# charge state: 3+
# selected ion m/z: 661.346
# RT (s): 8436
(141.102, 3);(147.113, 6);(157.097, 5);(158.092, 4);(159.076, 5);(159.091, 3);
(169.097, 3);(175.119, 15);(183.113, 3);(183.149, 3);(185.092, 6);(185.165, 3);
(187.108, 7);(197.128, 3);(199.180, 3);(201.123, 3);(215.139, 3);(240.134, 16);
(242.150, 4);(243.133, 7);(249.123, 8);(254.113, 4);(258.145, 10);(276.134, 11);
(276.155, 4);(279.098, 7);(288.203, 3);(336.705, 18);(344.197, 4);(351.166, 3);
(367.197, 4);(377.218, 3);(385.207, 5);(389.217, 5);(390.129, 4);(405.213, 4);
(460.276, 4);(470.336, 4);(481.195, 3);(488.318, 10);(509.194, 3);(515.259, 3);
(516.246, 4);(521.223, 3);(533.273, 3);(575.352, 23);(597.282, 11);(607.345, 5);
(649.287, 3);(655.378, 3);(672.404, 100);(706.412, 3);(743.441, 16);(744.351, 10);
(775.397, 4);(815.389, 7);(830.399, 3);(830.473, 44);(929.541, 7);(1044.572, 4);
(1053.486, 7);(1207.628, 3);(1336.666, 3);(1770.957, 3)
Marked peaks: 175.119 (y1 +R) | 288.203 (y2 +L) | 488.318 (y4 +SL) | 575.352 (y5 +S) | 672.404 (y6 +P) | 336.705 (y6 2+) | 743.441 (y7 +A) | 830.473 (y8 +S) | 929.541 (y9 +V) | 1044.572 (y10 +D) | 1207.628 (y11 +Y) | 1336.666 (y12 +E) | 258.145 (b3 +GSI) | 405.213 (b4 +F) | 533.273 (b5 +Q) | 775.397 (b7 +LE) | 1053.486 (b9 +YD) | 158.092 (y1-NH3) | 655.378 (y6-NH3) | 240.134 (b3-H2O) | 515.259 (b5-H2O) | 516.246 (b5-NH3) | 377.218 (a4) | 141.102 (int(AP-CO)) | 157.097 (int(PS-CO)) | 159.076 (int(SA)) | 169.097 (int(AP)) | 183.113 (int(SI-H2O)) | 185.092 (int(PS)) | 187.108 (int(VS)) | 201.123 (int(SI)) | 215.139 (int(LE-CO)) | 242.150 (int(QL)) | 243.133 (int(LE)) | 276.134 (int(FQ)) | 279.098 (int(YD)) | 385.207 (int(PSSL)) | 389.217 (int(IFQ)) | 521.223 (int(LEYD))
Top candidate: GSIFQLEYDVSAPSSLLR
Match confidence: 0.99
PTMs: none | Backbone bonds with an ion: 14 of 17 | Taxon: Dicentrarchus labrax | Stretches of unproven order: G1-I3, S15-L16

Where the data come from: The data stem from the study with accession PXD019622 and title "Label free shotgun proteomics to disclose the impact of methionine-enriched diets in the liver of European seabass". The biological material was derived from Dicentrarchus labrax. The sample: material: liver; time: 85 days of feeding. Proteins were subjected to digestion with trypsin. The peptides were measured on Q Exactive.